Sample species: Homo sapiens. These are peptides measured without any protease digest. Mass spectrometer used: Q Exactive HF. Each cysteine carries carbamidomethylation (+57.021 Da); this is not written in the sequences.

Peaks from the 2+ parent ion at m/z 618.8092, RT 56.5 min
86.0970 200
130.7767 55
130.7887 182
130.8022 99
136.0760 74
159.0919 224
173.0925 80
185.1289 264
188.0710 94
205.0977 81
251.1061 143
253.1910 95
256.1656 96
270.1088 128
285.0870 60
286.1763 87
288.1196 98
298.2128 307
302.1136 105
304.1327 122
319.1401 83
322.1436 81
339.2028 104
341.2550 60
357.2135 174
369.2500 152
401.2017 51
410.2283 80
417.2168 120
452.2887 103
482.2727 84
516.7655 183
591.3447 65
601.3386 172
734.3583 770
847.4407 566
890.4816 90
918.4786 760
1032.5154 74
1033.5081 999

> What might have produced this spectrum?
1. RPIDHDLANW, probability 0.99

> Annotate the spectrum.
86.0970 [imm L/I], 159.0919 [imm W], 185.1289 [LA internal], 205.0977 [y1], 302.1136 [y2-NH3], 319.1401 [y2], 482.2727 [b4], 516.7655 [b9++], 734.3583 [b6], 847.4407 [b7], 890.4816 [a8], 918.4786 [b8], 1032.5154 [b9]

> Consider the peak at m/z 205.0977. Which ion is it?
m/z 205.0977 is assigned as y1, that is, the last residue (W), charge 1+.